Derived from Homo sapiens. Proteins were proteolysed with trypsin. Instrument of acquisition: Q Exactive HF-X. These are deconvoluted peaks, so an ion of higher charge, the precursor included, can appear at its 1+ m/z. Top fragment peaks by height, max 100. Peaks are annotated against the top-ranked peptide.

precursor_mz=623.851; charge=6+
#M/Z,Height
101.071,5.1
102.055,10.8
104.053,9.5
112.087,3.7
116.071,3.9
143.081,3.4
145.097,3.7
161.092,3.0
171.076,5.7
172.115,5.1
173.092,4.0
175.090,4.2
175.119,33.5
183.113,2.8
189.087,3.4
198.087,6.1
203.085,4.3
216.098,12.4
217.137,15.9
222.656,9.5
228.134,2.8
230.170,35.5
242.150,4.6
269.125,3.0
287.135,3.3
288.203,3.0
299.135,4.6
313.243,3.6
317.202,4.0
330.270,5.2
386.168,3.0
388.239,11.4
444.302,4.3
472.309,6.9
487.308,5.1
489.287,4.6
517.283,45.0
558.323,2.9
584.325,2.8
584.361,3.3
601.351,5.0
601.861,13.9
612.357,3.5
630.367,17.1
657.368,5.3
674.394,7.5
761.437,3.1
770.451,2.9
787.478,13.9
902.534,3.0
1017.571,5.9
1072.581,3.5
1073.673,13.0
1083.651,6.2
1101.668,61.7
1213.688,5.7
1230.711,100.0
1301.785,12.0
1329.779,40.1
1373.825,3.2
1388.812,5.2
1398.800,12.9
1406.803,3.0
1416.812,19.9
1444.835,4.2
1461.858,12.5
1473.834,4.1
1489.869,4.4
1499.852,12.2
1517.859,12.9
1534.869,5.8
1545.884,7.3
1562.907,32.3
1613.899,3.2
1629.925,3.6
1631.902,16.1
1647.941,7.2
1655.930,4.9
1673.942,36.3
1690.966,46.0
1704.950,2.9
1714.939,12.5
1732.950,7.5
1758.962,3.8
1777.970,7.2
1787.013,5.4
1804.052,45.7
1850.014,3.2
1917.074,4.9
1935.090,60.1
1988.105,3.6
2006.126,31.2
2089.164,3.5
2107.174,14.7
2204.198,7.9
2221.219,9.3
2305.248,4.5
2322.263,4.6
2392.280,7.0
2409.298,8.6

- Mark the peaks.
  y_1+ 175.119; y_3+ 444.302; y_3++ 222.656; y_5+ 674.394; y_6+ 787.478; y_8+ 1017.571; y_10+ 1461.858; y_11+ 1562.907; y_12+ 1690.966; y_13+ 1804.052; y_13++ 902.534; y_14+ 1935.090; y_15+ 2006.126; y_16+ 2107.174; y_17+ 2221.219; y_18+ 2322.263; y_19+ 2409.298; b_1+ 317.202; b_2+ 388.239; b_3+ 517.283; b_4+ 630.367; b_6+ 1101.668; b_7+ 1230.711; b_8+ 1329.779; b_9+ 1416.812; b_10+ 1517.859; b_11+ 1631.902; b_12+ 1732.950; y_5-NH3+ 657.368; y_6-NH3+ 770.451; y_10-NH3+ 1444.835; y_11-NH3+ 1545.884; y_12-NH3+ 1673.942; y_13-NH3+ 1787.013; y_14-H2O+ 1917.074; y_15-H2O+ 1988.105; y_16-H2O+ 2089.164; y_17-NH3+ 2204.198; y_18-NH3+ 2305.248; y_19-NH3+ 2392.280; b_4-H2O+ 612.357; b_6-H2O+ 1083.651; b_7-NH3+ 1213.688; b_9-H2O+ 1398.800; b_10-H2O+ 1499.852; b_11-H2O+ 1613.899; b_12-H2O+ 1714.939; a_3+ 489.287; a_6+ 1073.673; a_8+ 1301.785; a_9+ 1388.812; a_10+ 1489.869; a_12+ 1704.950; internal TA-CO 145.097; internal ST-CO 161.092; internal ST-H2O 171.076; internal TA 173.092; internal AM-CO 175.090; internal ST 189.087; internal TN-H2O 198.087; internal AM 203.085; internal TN 216.098; internal LN 228.134; internal IQ 242.150; internal NTA-H2O 269.125; internal NTA 287.135; internal NK[TMT6plex] 472.309; internal K[TMT6plex]E 487.308; internal NK[TMT6plex]E 601.351; Q immonium 101.071; E immonium 102.055; M immonium 104.053; R-NH3 immonium 112.087; intact tag 230.170

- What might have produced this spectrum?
  [TMT6plex]-SAELNK[TMT6plex]EVSTNTAMIQTSK[TMT6plex]TEITELRR
Probability correct: 99%